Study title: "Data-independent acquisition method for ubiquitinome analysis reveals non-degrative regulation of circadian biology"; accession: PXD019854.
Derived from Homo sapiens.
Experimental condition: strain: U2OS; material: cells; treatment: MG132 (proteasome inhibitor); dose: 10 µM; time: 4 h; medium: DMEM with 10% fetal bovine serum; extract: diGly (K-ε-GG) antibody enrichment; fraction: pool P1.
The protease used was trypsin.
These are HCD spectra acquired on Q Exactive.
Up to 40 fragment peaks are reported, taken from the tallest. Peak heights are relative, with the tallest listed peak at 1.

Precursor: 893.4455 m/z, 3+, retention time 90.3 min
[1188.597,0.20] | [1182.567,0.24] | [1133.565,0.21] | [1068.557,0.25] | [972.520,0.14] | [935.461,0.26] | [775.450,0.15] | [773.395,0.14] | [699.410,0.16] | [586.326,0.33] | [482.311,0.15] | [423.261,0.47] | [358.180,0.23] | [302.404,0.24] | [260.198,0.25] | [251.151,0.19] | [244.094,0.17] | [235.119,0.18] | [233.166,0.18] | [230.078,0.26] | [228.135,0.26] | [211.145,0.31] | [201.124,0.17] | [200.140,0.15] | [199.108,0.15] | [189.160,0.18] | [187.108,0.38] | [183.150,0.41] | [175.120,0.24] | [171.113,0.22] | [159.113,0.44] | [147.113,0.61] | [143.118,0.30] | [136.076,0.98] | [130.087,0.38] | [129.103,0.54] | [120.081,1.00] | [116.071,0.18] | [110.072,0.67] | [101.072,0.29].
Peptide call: TPHLVNLNEDPLM(+15.99)SEC(+57.02)LLYYIK (0.90)
Modifications: oxidation on M13 and carbamidomethylation on C16
Explained intensity: 61%
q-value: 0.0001
Peaks accounted for:
[1188.597,0.20] "y9" | [1182.567,0.24] "unknown" | [1133.565,0.21] "b10" | [1068.557,0.25] "unknown" | [972.520,0.14] "y7" | [935.461,0.26] "unknown" | [775.450,0.15] "b7" | [773.395,0.14] "y12^2+" | [699.410,0.16] "y5" | [586.326,0.33] "y4" | [482.311,0.15] "unknown" | [423.261,0.47] "y3" | [358.180,0.23] "internal PLM(+15.99)" | [302.404,0.24] "unknown" | [260.198,0.25] "y2" | [251.151,0.19] "internal HL" | [244.094,0.17] "internal NE" | [235.119,0.18] "internal PH" | [233.166,0.18] "unknown" | [230.078,0.26] "unknown" | [228.135,0.26] "internal NL" | [211.145,0.31] "internal PL" | [201.124,0.17] "unknown" | [200.140,0.15] "internal NL-CO" | [199.108,0.15] "b2" | [189.160,0.18] "unknown" | [187.108,0.38] "unknown" | [183.150,0.41] "internal PL-CO" | [175.120,0.24] "unknown" | [171.113,0.22] "a2" | [159.113,0.44] "unknown" | [147.113,0.61] "y1" | [143.118,0.30] "unknown" | [136.076,0.98] "immonium Y" | [130.087,0.38] "y1-NH3" | [129.103,0.54] "y1-H2O" | [120.081,1.00] "unknown" | [116.071,0.18] "unknown" | [110.072,0.67] "immonium H" | [101.072,0.29] "unknown".